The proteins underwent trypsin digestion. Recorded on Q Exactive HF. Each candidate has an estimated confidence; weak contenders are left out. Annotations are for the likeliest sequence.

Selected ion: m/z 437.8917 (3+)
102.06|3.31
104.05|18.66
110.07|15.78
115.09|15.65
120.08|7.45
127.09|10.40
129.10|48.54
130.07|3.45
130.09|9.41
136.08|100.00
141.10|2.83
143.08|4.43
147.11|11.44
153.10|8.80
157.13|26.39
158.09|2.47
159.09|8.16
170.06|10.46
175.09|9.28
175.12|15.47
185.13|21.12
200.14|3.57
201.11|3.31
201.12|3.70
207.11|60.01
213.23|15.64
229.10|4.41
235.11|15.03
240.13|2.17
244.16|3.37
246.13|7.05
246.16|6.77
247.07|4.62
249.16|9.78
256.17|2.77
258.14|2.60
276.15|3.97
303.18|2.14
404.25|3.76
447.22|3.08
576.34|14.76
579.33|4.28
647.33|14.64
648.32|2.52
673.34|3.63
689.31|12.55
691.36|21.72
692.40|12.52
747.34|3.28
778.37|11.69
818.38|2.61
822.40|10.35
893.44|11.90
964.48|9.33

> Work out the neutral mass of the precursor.
It is 1310.653 Da, since (m/z − 1.00728) × 3 gives that value.

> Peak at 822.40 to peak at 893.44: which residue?
The two peaks differ by 71.04; this matches alanine (A), residue mass 71.04.

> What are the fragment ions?
102.06	Imm-E
104.05	Imm-M
115.09	int AA-CO
129.10	y1-H2O+
130.09	y1-NH3+
136.08	Imm-Y
143.08	int AA
147.11	y1+
157.13	int IA-CO
185.13	int IA
200.14	int AK
207.11	a2+
235.11	b2+
247.07	int MD
256.17	int IAA
258.14	y2-H2O+
276.15	y2+
404.25	y3+
447.22	y8++
576.34	y5+
673.34	y6-H2O+
691.36	y6+
822.40	y7+
893.44	y8+
964.48	y9+

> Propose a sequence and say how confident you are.
- AYIAAMDTAKEK (very strong)

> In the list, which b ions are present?
b2.

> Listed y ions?
y1, y2, y3, y5, y6, y7, y8 and y9.

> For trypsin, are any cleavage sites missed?
The number of missed sites is 1: after K10.